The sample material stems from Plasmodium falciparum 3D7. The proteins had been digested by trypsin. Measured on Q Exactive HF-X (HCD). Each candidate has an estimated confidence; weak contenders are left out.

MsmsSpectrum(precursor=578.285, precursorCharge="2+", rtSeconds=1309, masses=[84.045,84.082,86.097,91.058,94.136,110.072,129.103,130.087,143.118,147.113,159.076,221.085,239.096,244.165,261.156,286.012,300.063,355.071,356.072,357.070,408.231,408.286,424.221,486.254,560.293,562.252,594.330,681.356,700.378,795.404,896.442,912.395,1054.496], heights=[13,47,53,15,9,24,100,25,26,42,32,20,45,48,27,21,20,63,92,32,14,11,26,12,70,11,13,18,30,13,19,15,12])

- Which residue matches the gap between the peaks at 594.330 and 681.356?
  Here the gap is 87.026, a match for serine (S) with its residue mass of 87.032.

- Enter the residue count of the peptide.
  Residue count: 11.

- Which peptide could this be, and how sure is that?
  TGTTNSGIYNK
Est. probability: 99%

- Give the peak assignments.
  147.113	y1
261.156	y2
424.221	y3
594.330	y5
681.356	y6
795.404	y7
896.442	y8
1054.496	y10
159.076	b2
562.252	b6
129.103	y1-H2O
130.087	y1-NH3
84.082	imm K-NH3
86.097	imm L/I

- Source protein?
  Rhoptry neck protein 2 (PF3D7_1452000, Q8IKV6), residues 100 to 110.

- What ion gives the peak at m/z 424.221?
  Peak at m/z 424.221, assigned y3: the last 3 residues (YNK), charge 1+.